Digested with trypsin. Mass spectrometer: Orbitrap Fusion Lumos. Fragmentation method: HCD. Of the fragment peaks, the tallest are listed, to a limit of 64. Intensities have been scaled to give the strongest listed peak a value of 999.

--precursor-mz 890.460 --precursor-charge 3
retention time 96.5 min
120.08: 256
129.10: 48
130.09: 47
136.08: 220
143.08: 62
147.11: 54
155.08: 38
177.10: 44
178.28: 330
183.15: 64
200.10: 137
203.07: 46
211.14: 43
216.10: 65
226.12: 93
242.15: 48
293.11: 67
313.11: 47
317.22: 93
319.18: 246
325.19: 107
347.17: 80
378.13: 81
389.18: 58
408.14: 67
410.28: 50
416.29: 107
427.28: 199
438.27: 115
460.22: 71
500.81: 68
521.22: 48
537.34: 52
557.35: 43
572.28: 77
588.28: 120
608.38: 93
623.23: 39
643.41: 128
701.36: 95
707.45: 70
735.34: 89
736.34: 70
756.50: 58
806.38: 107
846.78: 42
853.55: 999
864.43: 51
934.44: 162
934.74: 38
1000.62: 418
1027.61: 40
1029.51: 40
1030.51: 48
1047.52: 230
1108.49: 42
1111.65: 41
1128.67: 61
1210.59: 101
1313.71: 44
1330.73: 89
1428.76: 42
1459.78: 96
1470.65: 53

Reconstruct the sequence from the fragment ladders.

The 3+ precursor at m/z 890.460 corresponds to a neutral mass of 2668.358 Da.

Start at 19.018 (water plus a proton) and follow the y series from the C-terminus:
y1 147.11: +128.09 = K
y3 317.22: +170.11 = a gap that may be A + V, or G + L/I (this step gives no order)
y4 416.29: +99.07 = V
y6 643.41: +227.12 = a gap that may be A + R, or L/I + N, or Q + V (this step gives no order)
y7 756.50: +113.09 = L/I
y8 853.55: +97.05 = P
y9 1000.62: +147.07 = F
y10 1128.67: +128.05 = Q
y12 1330.73: +202.06 = a gap that may be A + M, or D + S (this step gives no order)
y13 1459.78: +129.05 = E
How far from the last y ion to MH+? 1209.59 = an open gap

b series, read from the N-terminus, beginning at a proton (1.007):
b2 143.08: +142.07 = maybe A + A
b3 200.10: +57.02 = G
b4 347.17: +147.07 = F
b6 572.28: +225.11 = a gap that may be P + Q (this step gives no order)
b7 735.34: +163.06 = Y
b8 806.38: +71.04 = A
b9 934.44: +128.06 = Q
b10 1047.52: +113.08 = L/I
b11 1210.59: +163.07 = Y

These singly charged ions give only part of the sequence: [142.07]GF[225.11]YAQLYE[202.06]QFPL[227.12]V[170.11]K. L is written for L/I.

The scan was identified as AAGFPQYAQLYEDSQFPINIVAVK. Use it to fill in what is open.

AA accounts for the 142.07 gap (calc. 142.074).
PQ accounts for the 225.11 gap (calc. 225.111).
DS accounts for the 202.06 gap (calc. 202.059).
NI accounts for the 227.12 gap (calc. 227.127).
AV accounts for the 170.11 gap (calc. 170.106).
Total: 2668.354 Da calculated, 2668.358 Da from the precursor.

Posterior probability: 0.99
Fragment ions: 120.08 imm. F, 129.10 y1-H2O, 130.09 y1-NH3, 136.08 imm. Y, 143.08 b2, 147.11 y1, 183.15 int PI-CO, 200.10 b3, 203.07 int DS, 211.14 int PI, 216.10 int SQ, 226.12 int PQ, 242.15 int QL, 293.11 int YE, 317.22 y3, 319.18 a4, 325.19 int PIN, 347.17 b4, 389.18 int PQY, 408.14 int YED, 416.29 y4, 427.28 y8++, 438.27 int PINI, 460.22 int PQYA, 500.81 y9++, 521.22 int LYED, 537.34 int PINIV, 572.28 b6, 588.28 int PQYAQ, 608.38 int PINIVA, 643.41 y6, 701.36 int PQYAQL, 735.34 b7, 756.50 y7, 806.38 b8, 853.55 y8, 934.44 b9, 1000.62 y9, 1029.51 b10-H2O, 1030.51 b10-NH3, 1047.52 b10, 1111.65 y10-NH3, 1128.67 y10, 1210.59 b11, 1313.71 y12-NH3, 1330.73 y12, 1459.78 y13